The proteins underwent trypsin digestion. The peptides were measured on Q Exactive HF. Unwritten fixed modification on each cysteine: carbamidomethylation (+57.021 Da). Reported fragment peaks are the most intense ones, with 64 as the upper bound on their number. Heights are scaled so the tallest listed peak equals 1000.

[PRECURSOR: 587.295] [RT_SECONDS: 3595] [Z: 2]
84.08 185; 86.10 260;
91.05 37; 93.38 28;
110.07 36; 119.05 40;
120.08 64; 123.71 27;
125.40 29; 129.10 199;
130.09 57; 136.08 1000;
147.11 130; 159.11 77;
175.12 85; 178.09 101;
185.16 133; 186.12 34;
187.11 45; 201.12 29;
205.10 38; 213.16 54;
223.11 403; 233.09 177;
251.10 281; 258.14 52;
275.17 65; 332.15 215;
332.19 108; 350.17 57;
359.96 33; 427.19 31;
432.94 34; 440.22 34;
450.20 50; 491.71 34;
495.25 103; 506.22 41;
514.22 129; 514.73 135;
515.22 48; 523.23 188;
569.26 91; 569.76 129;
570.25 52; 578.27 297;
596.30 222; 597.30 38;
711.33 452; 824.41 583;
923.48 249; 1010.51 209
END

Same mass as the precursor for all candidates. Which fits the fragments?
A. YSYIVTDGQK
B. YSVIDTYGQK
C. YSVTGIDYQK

Answer: B

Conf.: very high
Assignments:
- Imm-K-NH3, 84.08
- Imm-L/I, 86.10
- y1-H2O, 129.10
- y1-NH3, 130.09
- Imm-Y, 136.08
- y1, 147.11
- int. SV-CO, 159.11
- int. VI-CO, 185.16
- int. SV, 187.11
- int. VI, 213.16
- a2, 223.11
- b2-H2O, 233.09
- b2, 251.10
- y2-NH3, 258.14
- y2, 275.17
- b3-H2O, 332.15
- y3, 332.19
- b3, 350.17
- int. TYGQ, 450.20
- y4, 495.25
- b5, 578.27
- y5, 596.30
- y6, 711.33
- y7, 824.41
- y8, 923.48
- y9, 1010.51